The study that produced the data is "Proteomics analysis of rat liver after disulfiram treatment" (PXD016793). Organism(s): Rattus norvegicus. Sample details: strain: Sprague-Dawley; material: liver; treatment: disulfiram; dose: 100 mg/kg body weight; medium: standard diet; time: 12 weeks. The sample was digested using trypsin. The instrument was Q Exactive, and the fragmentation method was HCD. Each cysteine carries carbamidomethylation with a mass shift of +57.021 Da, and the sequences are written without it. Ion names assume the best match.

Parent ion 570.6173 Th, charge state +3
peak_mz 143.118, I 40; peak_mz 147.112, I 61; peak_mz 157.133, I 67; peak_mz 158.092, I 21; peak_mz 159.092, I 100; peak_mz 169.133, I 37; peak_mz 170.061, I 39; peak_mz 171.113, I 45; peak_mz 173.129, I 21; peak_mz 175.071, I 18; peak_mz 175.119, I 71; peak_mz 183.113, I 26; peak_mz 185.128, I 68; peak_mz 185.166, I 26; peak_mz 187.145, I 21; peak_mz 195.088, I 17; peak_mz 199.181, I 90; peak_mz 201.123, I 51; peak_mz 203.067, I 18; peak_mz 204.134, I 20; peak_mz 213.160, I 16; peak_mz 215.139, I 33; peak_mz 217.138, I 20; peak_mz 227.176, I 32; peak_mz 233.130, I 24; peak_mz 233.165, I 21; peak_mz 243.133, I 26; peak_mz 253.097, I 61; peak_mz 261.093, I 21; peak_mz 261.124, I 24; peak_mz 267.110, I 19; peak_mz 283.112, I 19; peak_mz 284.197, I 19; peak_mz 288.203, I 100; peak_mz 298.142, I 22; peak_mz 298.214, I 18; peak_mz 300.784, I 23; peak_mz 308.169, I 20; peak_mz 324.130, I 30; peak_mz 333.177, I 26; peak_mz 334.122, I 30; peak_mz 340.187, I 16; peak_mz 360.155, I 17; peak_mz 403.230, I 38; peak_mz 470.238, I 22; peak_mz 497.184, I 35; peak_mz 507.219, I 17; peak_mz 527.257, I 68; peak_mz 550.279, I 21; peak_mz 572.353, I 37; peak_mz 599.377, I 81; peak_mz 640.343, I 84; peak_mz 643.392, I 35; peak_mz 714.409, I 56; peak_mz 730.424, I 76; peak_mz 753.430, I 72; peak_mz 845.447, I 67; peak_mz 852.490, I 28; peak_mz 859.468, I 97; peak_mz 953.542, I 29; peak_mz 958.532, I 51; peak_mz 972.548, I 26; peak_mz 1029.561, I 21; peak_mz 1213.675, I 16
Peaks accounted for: 147.112 is y1, 159.092 is Imm-W, 204.134 is y2, 284.197 is LLG internal, 308.169 is LGH internal, 324.130 is GHE internal, 333.177 is y3, 334.122 is b2, 470.238 is y4, 497.184 is b3, 527.257 is y5, 640.343 is y6, 753.430 is y7, 852.490 is y8, 953.542 is y9, 1213.675 is y11
Hits:
1. WM(+15.99)YPYTVLLGHEGK | 99%
Molecular formula: C81H116N18O21S | Mass error: +1.0 ppm | From protein: von Willebrand factor A domain-containing protein 8 (Vwa8, A0A0G2K3W1) | Precursor neutral mass: 1708.830 Da | Order not shown by the fragments: W1-M2, P4-Y5